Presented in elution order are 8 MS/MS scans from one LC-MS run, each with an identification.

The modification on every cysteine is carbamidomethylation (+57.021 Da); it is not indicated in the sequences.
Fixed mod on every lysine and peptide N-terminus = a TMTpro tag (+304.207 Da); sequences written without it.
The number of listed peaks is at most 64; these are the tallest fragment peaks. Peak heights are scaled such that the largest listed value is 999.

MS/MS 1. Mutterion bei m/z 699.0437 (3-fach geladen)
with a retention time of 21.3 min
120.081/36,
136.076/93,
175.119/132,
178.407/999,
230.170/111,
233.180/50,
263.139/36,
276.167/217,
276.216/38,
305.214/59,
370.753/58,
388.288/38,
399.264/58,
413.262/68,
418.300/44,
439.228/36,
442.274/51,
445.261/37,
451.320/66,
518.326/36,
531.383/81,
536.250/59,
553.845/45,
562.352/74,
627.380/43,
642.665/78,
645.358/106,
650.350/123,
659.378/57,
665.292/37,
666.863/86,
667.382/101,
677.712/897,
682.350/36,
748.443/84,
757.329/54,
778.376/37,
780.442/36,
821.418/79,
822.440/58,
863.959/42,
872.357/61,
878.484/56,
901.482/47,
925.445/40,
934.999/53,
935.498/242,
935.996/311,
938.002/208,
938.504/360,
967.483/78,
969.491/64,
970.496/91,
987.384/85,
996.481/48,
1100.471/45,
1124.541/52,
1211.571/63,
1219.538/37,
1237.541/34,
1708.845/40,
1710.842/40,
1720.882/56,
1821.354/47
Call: M[+15.9949]KSQAFIEMETR
Posterior probability: 0.90
Monoisotopic mass: 2094.1099 Da
From protein: Matrin-3 (MATR3, P43243)
Residues: 531-542
Observed mass: 2094.109 Da
Stretches of unproven order: M9-E10
Fragment ions: 677.712 (parent-64^3+), 276.167 (y2), 175.119 (y1), 1211.571 (y10), 536.250 (y4), 305.214 (intact tag), 822.440 (y11^2+), 659.378 (b6^2+), 1124.541 (y9), 996.481 (y8), 901.482 (b10-18^2+), 925.445 (y7), 665.292 (y5), 778.376 (y6), 120.081 (imm(F)), 780.442 (b8^2+)

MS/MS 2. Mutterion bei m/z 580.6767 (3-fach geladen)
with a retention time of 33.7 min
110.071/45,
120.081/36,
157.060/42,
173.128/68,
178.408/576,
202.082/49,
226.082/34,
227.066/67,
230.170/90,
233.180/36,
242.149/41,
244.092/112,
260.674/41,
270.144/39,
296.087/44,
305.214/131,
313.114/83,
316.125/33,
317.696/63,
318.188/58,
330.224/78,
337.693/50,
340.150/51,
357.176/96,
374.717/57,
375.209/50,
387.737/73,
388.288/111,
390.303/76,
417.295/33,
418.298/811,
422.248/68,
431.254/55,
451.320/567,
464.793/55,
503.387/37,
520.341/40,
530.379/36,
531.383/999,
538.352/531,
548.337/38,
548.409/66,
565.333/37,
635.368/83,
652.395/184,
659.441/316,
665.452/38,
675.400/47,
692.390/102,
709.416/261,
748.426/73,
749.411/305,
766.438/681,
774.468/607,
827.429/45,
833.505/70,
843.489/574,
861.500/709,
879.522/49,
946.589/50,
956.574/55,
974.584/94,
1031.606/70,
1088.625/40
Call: LLQDSLGGNSK
Posterior probability: 0.99
Monoisotopic mass: 1739.0074 Da
From protein: Kinesin-like protein KIF3A (KIF3A, Q9Y496)
Residues: 305-315
Observed mass: 1739.008 Da
Stretches of unproven order: none
Fragment ions: 531.383 (b2), 418.298 (b1), 861.500 (b5), 766.438 (y5), 774.468 (b4), 843.489 (b5-18), 451.320 (y1), 538.352 (y2), 659.441 (b3), 749.411 (y5-17), 709.416 (y4), 652.395 (y3), 305.214 (intact tag), 244.092 (internal-QD), 692.390 (y4-17), 357.176 (internal-LQD), 974.584 (b6), 635.368 (y3-17), 390.303 (a1), 748.426 (y5-18), 1031.606 (b7), 833.505 (a5), 317.696 (y3-18^2+), 318.188 (y3-17^2+), 374.717 (y5-18^2+), 956.574 (b6-18), 946.589 (a6), 375.209 (y5-17^2+), 879.522 (y6), 202.082 (internal-NS), 242.149 (internal-LQ), 260.674 (y2-18^2+), 520.341 (y2-18), 1088.625 (b8), 503.387 (a2), 316.125 (internal-GGNS)

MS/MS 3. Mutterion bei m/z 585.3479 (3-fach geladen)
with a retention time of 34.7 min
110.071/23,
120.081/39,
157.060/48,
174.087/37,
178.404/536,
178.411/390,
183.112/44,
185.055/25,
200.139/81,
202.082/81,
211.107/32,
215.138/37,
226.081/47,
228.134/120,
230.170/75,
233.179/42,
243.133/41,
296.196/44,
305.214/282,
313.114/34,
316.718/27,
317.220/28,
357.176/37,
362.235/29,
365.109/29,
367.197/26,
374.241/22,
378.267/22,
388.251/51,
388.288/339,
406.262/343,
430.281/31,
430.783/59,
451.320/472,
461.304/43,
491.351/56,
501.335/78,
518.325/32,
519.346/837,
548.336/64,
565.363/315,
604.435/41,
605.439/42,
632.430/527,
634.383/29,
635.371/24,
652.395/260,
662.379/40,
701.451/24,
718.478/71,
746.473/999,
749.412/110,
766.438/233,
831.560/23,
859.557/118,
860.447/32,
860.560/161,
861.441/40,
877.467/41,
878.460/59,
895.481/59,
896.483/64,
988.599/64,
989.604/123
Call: TILNLENSNK
Posterior probability: 0.99
Monoisotopic mass: 1753.0231 Da
From protein: Cell division cycle and apoptosis regulator protein 1 (CCAR1, Q8IX12)
Residues: 1068-1077
Observed mass: 1753.022 Da
Stretches of unproven order: none
Fragment ions: 746.473 (b4), 519.346 (b2), 632.430 (b3), 451.320 (y1), 406.262 (b1), 565.363 (y2), 305.214 (intact tag), 652.395 (y3), 766.438 (y4), 228.134 (internal-LN), 859.557 (b5), 749.412 (y4-17), 202.082 (internal-NS), 200.139 (internal-LN-28), 501.335 (b2-18), 718.478 (a4), 988.599 (b6), 896.483 (y5 M+1), 548.336 (y2-17), 878.460 (y5-17), 895.481 (y5), 491.351 (a2), 604.435 (a3), 877.467 (y5-18), 243.133 (internal-LE), 215.138 (internal-LE-28), 357.176 (internal-NLE), 174.087 (internal-NS-28), 634.383 (y3-18), 635.371 (y3-17), 831.560 (a5), 378.267 (a1)

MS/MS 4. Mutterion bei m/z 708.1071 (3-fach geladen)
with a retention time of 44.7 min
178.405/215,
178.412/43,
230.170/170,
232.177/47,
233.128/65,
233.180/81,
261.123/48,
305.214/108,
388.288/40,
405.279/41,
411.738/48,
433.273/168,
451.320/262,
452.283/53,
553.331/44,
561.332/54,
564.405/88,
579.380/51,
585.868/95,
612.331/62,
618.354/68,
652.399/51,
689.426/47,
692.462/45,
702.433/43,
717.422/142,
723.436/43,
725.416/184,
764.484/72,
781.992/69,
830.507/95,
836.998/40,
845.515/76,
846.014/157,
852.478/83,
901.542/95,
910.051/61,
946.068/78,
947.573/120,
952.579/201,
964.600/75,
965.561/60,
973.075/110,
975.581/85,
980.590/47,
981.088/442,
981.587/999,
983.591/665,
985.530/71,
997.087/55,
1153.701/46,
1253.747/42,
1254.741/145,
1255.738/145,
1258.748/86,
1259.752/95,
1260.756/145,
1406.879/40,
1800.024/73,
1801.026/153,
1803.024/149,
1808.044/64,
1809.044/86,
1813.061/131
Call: QQGVLALRPYLQK
Posterior probability: 0.99
Monoisotopic mass: 2121.2919 Da
From protein: Methionine--tRNA ligase, cytoplasmic (MARS1, P56192)
Residues: 192-204
Observed mass: 2121.299 Da
Stretches of unproven order: L7-R8, P9-Y10
Fragment ions: 451.320 (y1), 952.579 (y5), 433.273 (b1), 717.422 (b4), 305.214 (intact tag), 830.507 (b5), 901.542 (b6), 585.868 (b8^2+), 845.515 (y12^2+), 618.354 (b3), 561.332 (b2), 579.380 (y2), 689.426 (a4), 1153.701 (b8-17), 692.462 (y3), 702.433 (parent-17^3+), 405.279 (a1)
Likely interfering peptide: FTVAELK, 2+, precursor 708.44. Ions: 553.331 (b2), 564.405 (y2), 652.399 (b3), 723.436 (b4), 764.484 (y4), 852.478 (b5), 964.600 (y6), 965.561 (b6)

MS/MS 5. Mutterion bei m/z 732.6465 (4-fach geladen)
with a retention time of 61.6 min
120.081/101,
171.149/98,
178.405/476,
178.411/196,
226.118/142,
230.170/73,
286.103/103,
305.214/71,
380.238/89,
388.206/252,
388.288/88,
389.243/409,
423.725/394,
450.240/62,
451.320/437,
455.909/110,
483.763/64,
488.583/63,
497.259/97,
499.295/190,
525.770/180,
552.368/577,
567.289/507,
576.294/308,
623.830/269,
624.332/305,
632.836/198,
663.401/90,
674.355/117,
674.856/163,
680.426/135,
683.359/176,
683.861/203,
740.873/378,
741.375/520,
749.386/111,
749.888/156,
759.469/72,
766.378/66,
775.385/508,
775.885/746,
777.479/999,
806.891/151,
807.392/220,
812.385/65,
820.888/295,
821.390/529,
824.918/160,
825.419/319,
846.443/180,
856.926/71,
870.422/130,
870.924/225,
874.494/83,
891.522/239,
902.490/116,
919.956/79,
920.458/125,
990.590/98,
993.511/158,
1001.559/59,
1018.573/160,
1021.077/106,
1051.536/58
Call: GHFEAFGTLTDCVVVVNPQTK
Posterior probability: 0.99
Monoisotopic mass: 2926.5508 Da
From protein: Heterogeneous nuclear ribonucleoprotein A0 (HNRNPA0, Q13151)
Residues: 25-45
Observed mass: 2926.557 Da
Stretches of unproven order: G1-H2, F3-E4
Fragment ions: 777.479 (y4), 552.368 (y2), 821.390 (b12^2+ M+1), 741.375 (b11^2+ M+1), 567.289 (b8-18^2+), 451.320 (y1), 389.243 (y4^2+), 423.725 (b5^2+), 740.873 (b11^2+), 576.294 (b8^2+), 624.332 (b9-18^2+ M+1), 820.888 (b12^2+), 623.830 (b9-18^2+), 388.206 (b4^2+), 891.522 (y5), 870.924 (b13^2+ M+1), 683.861 (b10^2+ M+1), 632.836 (b9^2+), 499.295 (b2), 846.443 (b5), 525.770 (b7^2+), 683.359 (b10^2+), 674.856 (b10-18^2+ M+1), 993.511 (b6), 226.118 (internal-PQ), 680.426 (y3), 870.422 (b13^2+), 920.458 (b14^2+ M+1), 674.355 (b10-18^2+), 120.081 (imm(F)), 990.590 (y6), 497.259 (b6^2+), 663.401 (y3-17), 380.238 (y4-18^2+), 874.494 (y5-17), 919.956 (b14^2+), 759.469 (y4-18), 305.214 (intact tag)

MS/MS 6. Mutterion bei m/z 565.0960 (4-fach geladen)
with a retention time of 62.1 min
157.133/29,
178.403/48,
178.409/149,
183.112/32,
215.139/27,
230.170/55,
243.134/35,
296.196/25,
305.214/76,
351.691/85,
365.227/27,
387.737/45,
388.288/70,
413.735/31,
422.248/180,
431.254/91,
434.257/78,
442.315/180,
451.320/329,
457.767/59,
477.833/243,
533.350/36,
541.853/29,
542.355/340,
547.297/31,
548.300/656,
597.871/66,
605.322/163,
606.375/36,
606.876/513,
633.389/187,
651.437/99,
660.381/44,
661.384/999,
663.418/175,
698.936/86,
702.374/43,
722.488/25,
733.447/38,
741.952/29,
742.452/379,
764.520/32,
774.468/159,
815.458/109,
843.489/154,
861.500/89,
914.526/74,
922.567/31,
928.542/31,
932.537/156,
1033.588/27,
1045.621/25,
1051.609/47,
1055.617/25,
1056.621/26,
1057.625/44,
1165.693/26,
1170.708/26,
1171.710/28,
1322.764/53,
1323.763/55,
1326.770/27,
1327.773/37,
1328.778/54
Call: ENLISALEEAKK
Posterior probability: 0.99
Monoisotopic mass: 2256.3511 Da
From protein: Trifunctional purine biosynthetic protein adenosine-3 (GART, P22102)
Residues: 394-405
Observed mass: 2256.355 Da
Stretches of unproven order: none
Fragment ions: 661.384 (b3), 548.300 (b2), 606.876 (y5^2+), 742.452 (y8^2+), 542.355 (y4^2+), 451.320 (y1), 477.833 (y3^2+), 633.389 (a3), 442.315 (y2^2+), 663.418 (y6^2+), 774.468 (b4), 932.537 (b6), 843.489 (b5-18), 861.500 (b5), 698.936 (y7^2+), 434.257 (b1), 305.214 (intact tag), 914.526 (b6-18), 597.871 (y5-18^2+), 733.447 (y8-18^2+), 533.350 (y4-18^2+), 243.134 (internal-LE), 215.139 (internal-LE-28), 1045.621 (b7)

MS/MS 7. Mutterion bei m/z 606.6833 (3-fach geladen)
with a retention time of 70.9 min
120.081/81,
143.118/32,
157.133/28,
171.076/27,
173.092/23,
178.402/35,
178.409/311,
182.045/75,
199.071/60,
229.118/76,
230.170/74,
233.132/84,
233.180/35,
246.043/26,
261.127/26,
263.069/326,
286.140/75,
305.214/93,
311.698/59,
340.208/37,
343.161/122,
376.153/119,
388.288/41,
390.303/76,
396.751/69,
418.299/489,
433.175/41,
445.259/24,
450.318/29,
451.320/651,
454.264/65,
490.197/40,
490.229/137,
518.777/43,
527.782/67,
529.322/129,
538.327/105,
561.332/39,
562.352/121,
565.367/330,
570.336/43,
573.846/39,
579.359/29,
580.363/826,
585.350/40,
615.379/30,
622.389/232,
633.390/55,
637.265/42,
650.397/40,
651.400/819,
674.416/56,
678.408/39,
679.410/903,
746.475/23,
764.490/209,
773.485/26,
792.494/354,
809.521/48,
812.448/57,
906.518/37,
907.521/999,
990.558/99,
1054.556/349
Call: IFGGLDM[+15.9949]LAEK
Posterior probability: 0.99
Monoisotopic mass: 1817.0254 Da
From protein: Acidic leucine-rich nuclear phosphoprotein 32 family member B (ANP32B, Q92688)
Residues: 76-86
Observed mass: 1817.028 Da
Stretches of unproven order: none
Fragment ions: 907.521 (b6), 679.410 (b4), 580.363 (y2), 651.400 (y3), 451.320 (y1), 418.299 (b1), 792.494 (b5), 1054.556 (b7), 565.367 (b2), 263.069 (internal-DM[+15.9949]), 622.389 (b3), 764.490 (y4), 343.161 (internal-GGLD), 562.352 (y2-18), 376.153 (internal-LDM[+15.9949]), 990.558 (b7-64), 305.214 (intact tag), 233.132 (internal-M[+15.9949]L-28), 120.081 (imm(F)), 229.118 (internal-LD), 390.303 (a1), 286.140 (internal-GLD), 633.390 (y3-18), 433.175 (internal-GLDM[+15.9949]), 585.350 (parent-64^3+), 261.127 (internal-M[+15.9949]L), 746.475 (y4-18)

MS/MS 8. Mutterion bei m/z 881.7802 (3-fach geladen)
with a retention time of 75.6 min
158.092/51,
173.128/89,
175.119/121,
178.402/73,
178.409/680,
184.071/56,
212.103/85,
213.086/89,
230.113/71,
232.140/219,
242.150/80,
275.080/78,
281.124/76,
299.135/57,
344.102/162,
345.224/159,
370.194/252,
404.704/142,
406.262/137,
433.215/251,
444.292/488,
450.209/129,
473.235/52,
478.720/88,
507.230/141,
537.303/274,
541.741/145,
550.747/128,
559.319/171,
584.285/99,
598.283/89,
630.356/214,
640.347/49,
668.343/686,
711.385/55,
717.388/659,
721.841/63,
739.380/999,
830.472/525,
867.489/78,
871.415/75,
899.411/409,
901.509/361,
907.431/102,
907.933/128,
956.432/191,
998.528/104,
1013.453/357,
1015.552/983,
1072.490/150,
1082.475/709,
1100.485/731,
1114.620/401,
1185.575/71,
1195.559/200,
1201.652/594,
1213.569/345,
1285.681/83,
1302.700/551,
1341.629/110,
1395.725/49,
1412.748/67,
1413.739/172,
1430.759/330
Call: TMMACGGSIQTSVNALSADVLGR
Posterior probability: 0.99
Monoisotopic mass: 2642.3151 Da
From protein: T-complex protein 1 subunit eta (CCT7, Q99832)
Residues: 322-344
Observed mass: 2642.319 Da
Stretches of unproven order: none
Fragment ions: 739.380 (b4), 1015.552 (y10), 1100.485 (b8), 1082.475 (b8-18), 668.343 (b3), 717.388 (y7), 1201.652 (y12), 1302.700 (y13), 830.472 (y8), 444.292 (y4), 899.411 (b5), 1114.620 (y11), 901.509 (y9), 1013.453 (b7), 1213.569 (b9), 1430.759 (y14), 537.303 (b2), 232.140 (y2), 630.356 (y6), 1195.559 (b9-18), 956.432 (b6), 1413.739 (y14-17), 559.319 (y5), 345.224 (y3), 1072.490 (a8), 406.262 (b1), 175.119 (y1), 1341.629 (b10), 998.528 (y10-17), 212.103 (internal-QT-18), 1285.681 (y13-17), 242.150 (internal-IQ), 275.080 (internal-CGG), 871.415 (a5), 1185.575 (a9), 230.113 (internal-QT), 1412.748 (y14-18), 711.385 (a4), 158.092 (y1-17), 640.347 (a3)

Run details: Biological source: Homo sapiens. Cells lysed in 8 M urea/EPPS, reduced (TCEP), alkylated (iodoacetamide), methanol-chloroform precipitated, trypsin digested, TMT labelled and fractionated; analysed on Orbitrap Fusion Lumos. Digestion of the proteins employed trypsin. Precursors were fragmented using HCD; instrument: Orbitrap Fusion Lumos.